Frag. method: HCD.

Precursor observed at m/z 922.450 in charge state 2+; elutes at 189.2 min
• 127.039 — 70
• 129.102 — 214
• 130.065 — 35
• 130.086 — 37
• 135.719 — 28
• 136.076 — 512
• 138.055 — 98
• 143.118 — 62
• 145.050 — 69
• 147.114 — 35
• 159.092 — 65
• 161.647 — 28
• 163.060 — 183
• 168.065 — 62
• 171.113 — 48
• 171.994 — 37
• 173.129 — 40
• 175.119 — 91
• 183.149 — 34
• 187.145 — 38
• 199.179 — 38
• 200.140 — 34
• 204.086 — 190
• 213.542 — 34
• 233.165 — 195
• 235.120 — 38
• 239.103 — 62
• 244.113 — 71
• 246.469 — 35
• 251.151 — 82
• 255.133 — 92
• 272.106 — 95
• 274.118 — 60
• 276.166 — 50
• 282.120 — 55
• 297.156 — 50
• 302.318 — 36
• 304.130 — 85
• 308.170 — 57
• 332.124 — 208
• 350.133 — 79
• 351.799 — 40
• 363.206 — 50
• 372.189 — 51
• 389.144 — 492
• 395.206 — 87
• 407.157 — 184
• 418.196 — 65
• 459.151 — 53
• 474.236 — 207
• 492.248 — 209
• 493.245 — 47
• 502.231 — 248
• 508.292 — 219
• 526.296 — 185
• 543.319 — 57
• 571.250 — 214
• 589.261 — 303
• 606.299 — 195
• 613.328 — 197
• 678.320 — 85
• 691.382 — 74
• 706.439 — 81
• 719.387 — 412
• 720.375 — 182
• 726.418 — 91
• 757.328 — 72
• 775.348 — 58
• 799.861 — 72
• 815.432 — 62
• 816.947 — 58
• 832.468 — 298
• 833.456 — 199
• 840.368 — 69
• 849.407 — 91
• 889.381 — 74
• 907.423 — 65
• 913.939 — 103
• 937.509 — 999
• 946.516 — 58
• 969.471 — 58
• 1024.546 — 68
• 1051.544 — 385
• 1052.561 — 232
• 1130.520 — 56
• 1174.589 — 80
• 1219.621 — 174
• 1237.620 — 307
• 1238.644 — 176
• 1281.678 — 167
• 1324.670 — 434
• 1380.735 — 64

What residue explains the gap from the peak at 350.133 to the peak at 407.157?
It works out to 57.024, which fits glycine (G) (residue mass 57.021).

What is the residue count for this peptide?
Number of residues: 17.

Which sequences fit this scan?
{"EGYGLSWNPNLSGHLLS": "secure, 99%"}

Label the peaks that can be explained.
136.076 -> imm. Y | 143.118 -> int(GL-CO) | 159.092 -> imm. W | 171.113 -> int(GL) | 251.151 -> int(HL) | 274.118 -> int(SW) | 282.120 -> int(SGH) | 308.170 -> int(GHL) | 332.124 -> b3-H2O | 350.133 -> b3 | 372.189 -> int(NLSG) | 389.144 -> b4-H2O | 395.206 -> int(LSGH) | 407.157 -> b4 | 502.231 -> b5-H2O | 508.292 -> y5-H2O | 526.296 -> y5 | 589.261 -> b6-H2O | 606.299 -> int(PNLSGH) | 613.328 -> y6 | 719.387 -> y13(2+) | 726.418 -> y7 | 775.348 -> b7-H2O | 849.407 -> y16-NH3(2+) | 889.381 -> b8-H2O | 913.939 -> p-NH3(2+) | 937.509 -> y9 | 1051.544 -> y10 | 1219.621 -> y11-H2O | 1237.620 -> y11 | 1324.670 -> y12

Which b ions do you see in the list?
b3 and b4.